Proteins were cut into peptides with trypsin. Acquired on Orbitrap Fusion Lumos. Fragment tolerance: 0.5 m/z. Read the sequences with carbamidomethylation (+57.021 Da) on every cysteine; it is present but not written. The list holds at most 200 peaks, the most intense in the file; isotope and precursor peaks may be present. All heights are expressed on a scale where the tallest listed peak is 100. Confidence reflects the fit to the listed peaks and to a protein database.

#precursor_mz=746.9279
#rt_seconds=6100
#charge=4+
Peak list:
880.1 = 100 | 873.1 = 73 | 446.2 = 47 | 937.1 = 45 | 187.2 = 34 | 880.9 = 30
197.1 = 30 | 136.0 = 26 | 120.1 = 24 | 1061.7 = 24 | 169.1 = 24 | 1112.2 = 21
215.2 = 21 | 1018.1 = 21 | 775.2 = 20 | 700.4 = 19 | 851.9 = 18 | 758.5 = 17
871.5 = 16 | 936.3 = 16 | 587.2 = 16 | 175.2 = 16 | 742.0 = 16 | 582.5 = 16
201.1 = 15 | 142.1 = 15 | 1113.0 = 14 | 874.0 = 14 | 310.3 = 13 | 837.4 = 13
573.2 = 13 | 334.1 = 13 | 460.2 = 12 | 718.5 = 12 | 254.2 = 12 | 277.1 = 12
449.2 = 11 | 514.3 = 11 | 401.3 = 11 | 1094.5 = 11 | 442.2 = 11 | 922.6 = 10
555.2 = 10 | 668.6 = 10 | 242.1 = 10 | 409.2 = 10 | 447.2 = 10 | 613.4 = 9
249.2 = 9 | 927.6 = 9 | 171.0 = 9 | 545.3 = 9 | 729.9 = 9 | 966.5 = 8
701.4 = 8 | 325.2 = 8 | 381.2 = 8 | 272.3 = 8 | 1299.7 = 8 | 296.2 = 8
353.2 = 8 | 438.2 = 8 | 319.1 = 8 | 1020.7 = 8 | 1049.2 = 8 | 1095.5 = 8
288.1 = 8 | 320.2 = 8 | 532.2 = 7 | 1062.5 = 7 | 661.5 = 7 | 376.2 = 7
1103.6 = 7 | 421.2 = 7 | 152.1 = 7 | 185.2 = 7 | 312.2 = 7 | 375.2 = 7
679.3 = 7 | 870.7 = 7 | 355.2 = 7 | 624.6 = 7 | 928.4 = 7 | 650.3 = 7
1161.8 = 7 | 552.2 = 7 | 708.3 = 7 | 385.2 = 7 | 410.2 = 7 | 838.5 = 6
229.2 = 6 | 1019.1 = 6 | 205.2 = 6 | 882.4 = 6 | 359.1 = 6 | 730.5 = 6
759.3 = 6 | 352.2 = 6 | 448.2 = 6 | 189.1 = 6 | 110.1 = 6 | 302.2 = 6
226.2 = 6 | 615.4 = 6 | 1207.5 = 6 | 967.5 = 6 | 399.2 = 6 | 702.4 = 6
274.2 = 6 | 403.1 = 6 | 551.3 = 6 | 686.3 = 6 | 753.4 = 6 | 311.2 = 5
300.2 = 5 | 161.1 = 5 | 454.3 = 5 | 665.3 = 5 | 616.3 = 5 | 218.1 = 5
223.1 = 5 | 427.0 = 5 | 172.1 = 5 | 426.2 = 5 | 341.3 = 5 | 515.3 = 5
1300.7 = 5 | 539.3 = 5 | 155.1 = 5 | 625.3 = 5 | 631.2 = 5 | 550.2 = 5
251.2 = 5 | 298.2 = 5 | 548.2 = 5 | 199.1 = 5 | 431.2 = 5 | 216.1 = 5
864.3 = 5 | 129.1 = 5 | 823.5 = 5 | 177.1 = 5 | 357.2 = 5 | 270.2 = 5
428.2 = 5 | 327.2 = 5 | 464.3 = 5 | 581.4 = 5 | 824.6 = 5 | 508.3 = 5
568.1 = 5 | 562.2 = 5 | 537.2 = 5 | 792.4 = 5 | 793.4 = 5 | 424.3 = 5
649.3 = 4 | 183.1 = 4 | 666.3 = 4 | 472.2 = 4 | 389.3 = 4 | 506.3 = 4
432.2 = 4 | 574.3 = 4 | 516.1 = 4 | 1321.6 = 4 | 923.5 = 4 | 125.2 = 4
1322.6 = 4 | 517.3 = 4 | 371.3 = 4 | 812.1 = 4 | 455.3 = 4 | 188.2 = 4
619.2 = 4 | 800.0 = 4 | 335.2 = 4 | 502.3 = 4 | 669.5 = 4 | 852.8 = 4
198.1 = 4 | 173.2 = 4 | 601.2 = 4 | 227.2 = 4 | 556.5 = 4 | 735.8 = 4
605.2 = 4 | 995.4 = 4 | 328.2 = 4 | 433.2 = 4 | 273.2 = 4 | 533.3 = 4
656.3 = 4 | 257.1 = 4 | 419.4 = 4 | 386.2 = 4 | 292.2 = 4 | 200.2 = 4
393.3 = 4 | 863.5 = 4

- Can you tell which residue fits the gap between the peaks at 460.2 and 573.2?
  The interval measures 113.0 and matches leucine or isoleucine (L/I), residue mass 113.1.

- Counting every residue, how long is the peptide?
  Length: 29 residues.

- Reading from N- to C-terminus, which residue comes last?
  It is lysine (K).

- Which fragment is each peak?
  {"873.1": "y16^2", "446.2": "y4", "775.2": "y14^2", "175.2": "y3^2", "582.5": "y16^3", "201.1": "y2-NH3", "573.2": "b6", "460.2": "b5", "442.2": "b5-H2O or y8^2", "922.6": "y17^2 or b19-H2O^2", "555.2": "b6-H2O", "242.1": "b3-H2O", "447.2": "y4 isotope", "171.0": "b2-H2O", "545.3": "y5", "882.4": "y8", "189.1": "b2", "110.1": "imm(H)", "753.4": "y7", "218.1": "y2", "574.3": "b6 isotope"}

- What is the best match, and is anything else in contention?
    TSAEAILTTGPVVPVIVVNKLEHAVPMAK (0.99)

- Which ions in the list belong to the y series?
  y2, y3, y4, y5, y7, y8, y14 and y16.

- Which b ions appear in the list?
  b2, b5 and b6.